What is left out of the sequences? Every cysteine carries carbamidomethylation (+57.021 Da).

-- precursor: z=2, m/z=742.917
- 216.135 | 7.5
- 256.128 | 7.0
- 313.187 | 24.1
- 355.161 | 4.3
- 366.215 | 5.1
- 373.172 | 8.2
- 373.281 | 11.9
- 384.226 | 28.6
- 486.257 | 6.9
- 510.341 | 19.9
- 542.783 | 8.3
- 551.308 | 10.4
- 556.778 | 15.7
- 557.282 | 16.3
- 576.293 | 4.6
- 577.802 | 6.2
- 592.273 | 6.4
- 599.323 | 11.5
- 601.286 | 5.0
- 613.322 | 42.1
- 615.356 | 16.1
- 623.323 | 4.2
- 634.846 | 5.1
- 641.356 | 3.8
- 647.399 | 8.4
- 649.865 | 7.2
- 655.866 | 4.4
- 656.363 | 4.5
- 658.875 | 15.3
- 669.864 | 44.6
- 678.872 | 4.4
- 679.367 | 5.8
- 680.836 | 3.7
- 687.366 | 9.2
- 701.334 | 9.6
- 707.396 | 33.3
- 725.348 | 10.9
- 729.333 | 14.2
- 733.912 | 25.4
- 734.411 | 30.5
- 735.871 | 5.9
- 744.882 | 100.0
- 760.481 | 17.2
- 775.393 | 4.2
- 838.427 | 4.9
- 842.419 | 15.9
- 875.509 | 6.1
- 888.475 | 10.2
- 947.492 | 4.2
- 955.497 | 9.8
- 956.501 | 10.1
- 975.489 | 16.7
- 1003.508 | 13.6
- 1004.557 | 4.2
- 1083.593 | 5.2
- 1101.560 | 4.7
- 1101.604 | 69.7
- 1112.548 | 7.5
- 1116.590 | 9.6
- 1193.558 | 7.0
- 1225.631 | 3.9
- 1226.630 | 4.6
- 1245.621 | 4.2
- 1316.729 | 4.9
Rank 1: APSKPEDLHHLIK - 99%
Molecular formula: C67H109N19O19; Matched intensity: 64%; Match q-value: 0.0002; Measured neutral mass: 1483.819 Da; Peptide ends: one end was not made by the enzyme
What each peak is: 373.281 [y3 +LIK]; 510.341 [y4 +H]; 647.399 [y5 +H]; 760.481 [y6 +L]; 875.509 [y7 +D]; 1004.557 [y8 +E]; 1101.604 [y9 +P]; 551.308 [y9(2+)]; 615.356 [y10(2+) +K]; 1316.729 [y11 +S]; 658.875 [y11(2+)]; 707.396 [y12(2+) +P]; 256.128 [b3 +APS]; 384.226 [b4 +K]; 725.348 [b7 +PED]; 838.427 [b8 +L]; 975.489 [b9 +H]; 1112.548 [b10 +H]; 556.778 [b10(2+)]; 1225.631 [b11 +L]; 613.322 [b11(2+)]; 669.864 [b12(2+) +I]; 1083.593 [y9-H2O]; 649.865 [y11-H2O(2+)]; 366.215 [b4-H2O]; 947.492 [a9]; 733.912 [p-H2O(2+)]; 734.411 [p-NH3(2+)]; 216.135 [internal SK]; 313.187 [internal PSK]; 592.273 [internal PEDLH]; 729.333 [internal PEDLHH]; 557.282 [b10(2+) isotope]; 1226.630 [b11 isotope]

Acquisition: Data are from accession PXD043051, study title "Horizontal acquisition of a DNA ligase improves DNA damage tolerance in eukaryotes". Sample from Adineta vaga. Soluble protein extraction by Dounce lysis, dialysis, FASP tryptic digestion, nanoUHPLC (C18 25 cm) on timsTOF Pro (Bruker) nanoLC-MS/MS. Sample details: material: whole animal soluble protein extract. The proteins had been digested by trypsin. Instrument used: timsTOF Pro.